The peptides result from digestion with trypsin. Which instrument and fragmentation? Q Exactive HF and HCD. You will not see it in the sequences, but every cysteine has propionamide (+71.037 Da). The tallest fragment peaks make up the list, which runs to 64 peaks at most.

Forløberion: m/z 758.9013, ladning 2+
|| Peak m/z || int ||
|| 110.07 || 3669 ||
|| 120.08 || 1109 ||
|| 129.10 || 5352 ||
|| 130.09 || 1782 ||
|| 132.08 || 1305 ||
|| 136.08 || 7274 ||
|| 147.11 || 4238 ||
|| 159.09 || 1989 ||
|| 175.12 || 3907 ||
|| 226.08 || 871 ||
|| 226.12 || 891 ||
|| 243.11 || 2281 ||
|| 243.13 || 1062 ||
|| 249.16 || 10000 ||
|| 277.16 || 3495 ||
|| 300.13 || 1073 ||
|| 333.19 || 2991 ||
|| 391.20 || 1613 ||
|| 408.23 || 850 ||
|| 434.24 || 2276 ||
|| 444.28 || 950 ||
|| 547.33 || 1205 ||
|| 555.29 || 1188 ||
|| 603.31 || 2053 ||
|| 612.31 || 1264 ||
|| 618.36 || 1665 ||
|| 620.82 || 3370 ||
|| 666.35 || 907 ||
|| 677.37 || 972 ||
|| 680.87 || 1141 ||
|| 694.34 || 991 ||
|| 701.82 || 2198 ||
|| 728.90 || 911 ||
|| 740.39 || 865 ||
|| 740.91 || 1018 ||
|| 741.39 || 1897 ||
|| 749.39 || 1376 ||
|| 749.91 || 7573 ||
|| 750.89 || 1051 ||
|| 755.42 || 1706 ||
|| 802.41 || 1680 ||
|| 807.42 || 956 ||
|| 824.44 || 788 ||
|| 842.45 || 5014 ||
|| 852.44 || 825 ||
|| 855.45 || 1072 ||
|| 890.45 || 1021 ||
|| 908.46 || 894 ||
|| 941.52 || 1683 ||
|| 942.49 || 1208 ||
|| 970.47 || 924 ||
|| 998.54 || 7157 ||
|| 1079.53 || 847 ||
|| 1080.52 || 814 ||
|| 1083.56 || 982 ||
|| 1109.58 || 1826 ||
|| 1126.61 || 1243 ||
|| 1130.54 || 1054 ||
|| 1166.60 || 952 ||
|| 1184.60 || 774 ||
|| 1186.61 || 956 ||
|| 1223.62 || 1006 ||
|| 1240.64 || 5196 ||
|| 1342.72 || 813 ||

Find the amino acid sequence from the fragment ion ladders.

The precursor has m/z 758.9013 and charge 2+, which gives a neutral mass of 1515.788 Da.

y series, reading in from the C-terminus, initial value water plus a proton (19.018):
y1 147.11: +128.09 = K
y2 333.19: +186.08 = W
y3 434.24: +101.05 = T
y4 547.33: +113.09 = L/I
y5 618.36: +71.03 = A
y6 755.42: +137.06 = H
y7 842.45: +87.03 = S
y8 941.52: +99.07 = V
y9 998.54: +57.02 = G
y10 1126.61: +128.07 = Q
y11 1240.64: +114.03 = N
MH+ exceeds the last y ion by 276.16, corresponding to a gap, perhaps L/I + Y

Starting from a proton (1.007), the b series reads from the N-terminus:
b2 277.16: +276.15 = a gap, perhaps L/I + Y
b3 391.20: +114.04 = N
b? 970.47: +579.27 = a gap of unknown composition
b? 1083.56: +113.09 = L/I
b? 1184.60: +101.04 = T
End of the b ladder to MH+ - H2O: 314.18 = a gap, perhaps K + W

Result: (276.15 Da)NQGVSHALTWK, incomplete where a mass is shown. Read L as L or I.

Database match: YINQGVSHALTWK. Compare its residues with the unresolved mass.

- YI: calculated 276.147, observed 276.15
Calculated mass 1515.783 Da; observed 1515.788 Da.

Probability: 0.99
Marked peaks:
249.16  a2+
136.08  Imm-Y
998.54  y9+
129.10  y1-H2O+
1240.64  y11+
842.45  y7+
147.11  y1+
110.07  Imm-H
277.16  b2+
620.82  y11++
333.19  y2+
243.11  int NQ
434.24  y3+
159.09  Imm-W
1109.58  y10-NH3+
130.09  y1-NH3+
755.42  y6+
941.52  y8+
618.36  y5+
391.20  b3+
612.31  y11-NH3++
1126.61  y10+
547.33  y4+
555.29  y10-NH3++
300.13  int NQG
1223.62  y11-NH3+
1083.56  b10+
677.37  y12++
1166.60  b11-H2O+
970.47  b9+
824.44  y7-H2O+
1184.60  b11+